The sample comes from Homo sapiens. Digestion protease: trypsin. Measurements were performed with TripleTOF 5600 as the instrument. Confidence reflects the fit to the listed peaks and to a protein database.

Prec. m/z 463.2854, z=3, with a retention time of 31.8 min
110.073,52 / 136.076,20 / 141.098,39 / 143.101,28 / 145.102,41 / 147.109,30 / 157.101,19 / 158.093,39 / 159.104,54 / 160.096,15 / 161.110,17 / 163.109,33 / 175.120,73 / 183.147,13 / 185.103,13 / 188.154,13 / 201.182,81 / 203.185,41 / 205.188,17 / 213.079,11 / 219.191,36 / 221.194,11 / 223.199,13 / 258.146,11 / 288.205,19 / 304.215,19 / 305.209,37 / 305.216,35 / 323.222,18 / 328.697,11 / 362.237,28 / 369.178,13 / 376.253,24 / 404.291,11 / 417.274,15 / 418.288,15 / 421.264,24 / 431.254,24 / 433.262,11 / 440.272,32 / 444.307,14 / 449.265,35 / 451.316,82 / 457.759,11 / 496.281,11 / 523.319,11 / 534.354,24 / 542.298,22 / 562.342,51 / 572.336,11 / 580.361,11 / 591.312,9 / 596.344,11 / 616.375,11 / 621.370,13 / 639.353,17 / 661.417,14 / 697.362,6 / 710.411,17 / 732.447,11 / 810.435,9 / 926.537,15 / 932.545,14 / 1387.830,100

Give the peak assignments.
158.093 y1-NH3+, 175.120 y1+, 288.205 y2+, 305.216 whole tag, 328.697 y5++, 362.237 b1+, 431.254 b2-H2O+, 444.307 y3+, 449.265 b2+, 534.354 a3+, 542.298 y4-NH3+, 639.353 y5-NH3+, 661.417 b4+, 710.411 y6-NH3+, 732.447 b5+, 926.537 b7-H2O+, 1387.830 precursor+

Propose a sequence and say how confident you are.
(itraq8)-GSLVAPDRLR, 90%

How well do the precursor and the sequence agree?
Expected m/z 463.2823; deviation +6.7 ppm.